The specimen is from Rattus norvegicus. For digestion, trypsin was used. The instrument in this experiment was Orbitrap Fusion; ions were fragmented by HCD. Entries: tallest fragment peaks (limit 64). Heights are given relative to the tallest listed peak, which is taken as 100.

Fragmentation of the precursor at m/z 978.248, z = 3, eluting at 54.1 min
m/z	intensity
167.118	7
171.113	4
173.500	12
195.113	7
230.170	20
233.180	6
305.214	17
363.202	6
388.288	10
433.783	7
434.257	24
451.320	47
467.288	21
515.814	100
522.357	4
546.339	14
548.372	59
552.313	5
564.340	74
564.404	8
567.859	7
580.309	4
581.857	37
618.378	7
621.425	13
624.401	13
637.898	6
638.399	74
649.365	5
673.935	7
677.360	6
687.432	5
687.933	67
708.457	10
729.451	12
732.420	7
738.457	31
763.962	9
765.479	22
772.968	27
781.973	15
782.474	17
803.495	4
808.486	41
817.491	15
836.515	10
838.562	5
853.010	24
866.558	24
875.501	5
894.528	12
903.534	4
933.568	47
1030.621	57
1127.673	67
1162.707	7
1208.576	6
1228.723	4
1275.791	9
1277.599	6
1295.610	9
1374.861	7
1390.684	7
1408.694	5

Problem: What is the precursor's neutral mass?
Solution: In daltons, 2931.722, from (m/z − 1.00728) × 3.

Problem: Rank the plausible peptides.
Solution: (+304.21)-EK(+304.21)PQALVTSAATPPPAGSGIK(+304.21)
Certainty: secure, 99%
Runners-up: nothing close

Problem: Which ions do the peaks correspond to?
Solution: int PP-CO 167.118, int GI 171.113, int PP 195.113, cleaved tag 305.214, int PPPA 363.202, b2²⁺ 433.783, b1 434.257, y1 451.320, y7²⁺ 467.288, y8²⁺ 515.814, b4²⁺ 546.339, y9²⁺ 564.340, y2 564.404, b5²⁺ 581.857, y3 621.425, b6²⁺ 638.399, b7²⁺ 687.933, y4 708.457, b8-H2O²⁺ 729.451, b8²⁺ 738.457, y5 765.479, b9-H2O²⁺ 772.968, b9²⁺ 781.973, b9²⁺+i 782.474, b10-H2O²⁺ 808.486, b10²⁺ 817.491, y6 836.515, a2 838.562, b11²⁺ 853.010, b2 866.558, b12-H2O²⁺ 894.528, b12²⁺ 903.534, y7 933.568, y8 1030.621, y9 1127.673, b5 1162.707, y10 1228.723, b6 1275.791, b7 1374.861

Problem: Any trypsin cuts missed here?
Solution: None were missed.